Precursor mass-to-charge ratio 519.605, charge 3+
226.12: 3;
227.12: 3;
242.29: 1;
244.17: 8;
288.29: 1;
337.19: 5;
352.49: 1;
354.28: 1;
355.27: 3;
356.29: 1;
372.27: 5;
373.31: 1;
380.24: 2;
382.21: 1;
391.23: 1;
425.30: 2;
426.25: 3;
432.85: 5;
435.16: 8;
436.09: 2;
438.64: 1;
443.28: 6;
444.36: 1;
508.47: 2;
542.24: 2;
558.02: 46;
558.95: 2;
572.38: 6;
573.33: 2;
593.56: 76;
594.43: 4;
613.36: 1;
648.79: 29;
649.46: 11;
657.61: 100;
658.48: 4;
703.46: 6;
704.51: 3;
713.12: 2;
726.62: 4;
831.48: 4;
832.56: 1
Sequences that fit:
1. DQQAVAIQMHFLR, probability 0.99
Modified residues: none; Monoisotopic mass: 1555.7929 Da; Share of listed intensity explained: 82%; Cleavages seen: 7 of 12; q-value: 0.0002; Taxon: Bdellovibrio bacteriovorus; Neutral mass: 1555.793 Da; Order not shown by the fragments: D1-Q2, V5-A6, H10-R13
Fragment ions: 572.38 [y4] | 703.46 [y5] | 831.48 [y6] | 558.02 [y9++] | 593.56 [y10++] | 657.61 [y11++] | 244.17 [b2] | 372.27 [b3] | 443.28 [b4] | 613.36 [b6] | 226.12 [b2-H2O] | 227.12 [b2-NH3] | 426.25 [b4-NH3] | 648.79 [y11-NH3++ or y11-H2O++] | 373.31 [b3 isotope] | 444.36 [b4 isotope] | 573.33 [y4 isotope] | 704.51 [y5 isotope] | 832.56 [y6 isotope]

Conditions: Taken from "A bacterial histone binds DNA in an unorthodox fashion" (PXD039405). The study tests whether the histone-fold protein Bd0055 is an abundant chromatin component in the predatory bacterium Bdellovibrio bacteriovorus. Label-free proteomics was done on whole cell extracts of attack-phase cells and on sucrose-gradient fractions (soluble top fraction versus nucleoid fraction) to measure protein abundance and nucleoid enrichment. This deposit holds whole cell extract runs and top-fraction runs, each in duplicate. Sample conditions: organism: Bdellovibrio bacteriovorus; material: cells; extract: sucrose gradient top fraction (soluble cytosolic proteins); method: LTQ Orbitrap Velos, CID, 120 min stepped gradient. The protein sample was treated with trypsin for digestion. Fragmentation by CID. Low-resolution MS/MS; allow 0.5 m/z on fragment masses.